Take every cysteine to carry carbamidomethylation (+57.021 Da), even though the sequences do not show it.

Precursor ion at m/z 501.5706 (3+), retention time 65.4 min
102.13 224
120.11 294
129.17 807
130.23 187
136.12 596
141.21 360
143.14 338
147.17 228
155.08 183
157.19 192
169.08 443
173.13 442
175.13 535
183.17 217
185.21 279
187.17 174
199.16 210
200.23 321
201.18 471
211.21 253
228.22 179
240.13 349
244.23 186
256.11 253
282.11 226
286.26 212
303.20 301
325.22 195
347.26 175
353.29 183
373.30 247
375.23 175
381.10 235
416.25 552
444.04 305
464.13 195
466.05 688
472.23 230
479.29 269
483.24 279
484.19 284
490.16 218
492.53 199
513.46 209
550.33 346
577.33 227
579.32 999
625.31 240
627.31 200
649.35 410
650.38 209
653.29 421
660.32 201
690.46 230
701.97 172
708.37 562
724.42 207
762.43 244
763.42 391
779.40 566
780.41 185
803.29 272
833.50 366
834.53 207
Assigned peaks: 175.13 -> y1; 303.20 -> y2; 416.25 -> y3; 579.32 -> y4; 708.37 -> y5; 779.40 -> y6; 375.23 -> b4; 490.16 -> b5; 653.29 -> b6; 724.42 -> b7; 762.43 -> y6-NH3; 472.23 -> b5-H2O; 136.12 -> imm Y; 780.41 -> y6 isotope
Likeliest peptide: AM[Oxidation]GVDYAAEYLQR [99%]
Formula: C65H99N17O22S
Monoisotopic mass: 1501.6871 Da
Matched intensity: 29%
Cleavages seen: 9 of 12
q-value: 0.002
Order taken from the database: A1-V4

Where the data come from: The sample was prepared from Salmonella phage SPN3US. Recorded for this sample: material: cells; medium: M9CA medium with glucose. Proteins were subjected to digestion with trypsin. Analysis was carried out on Orbitrap Fusion Lumos. Fragments were measured at unit resolution, so match them within 0.5 m/z.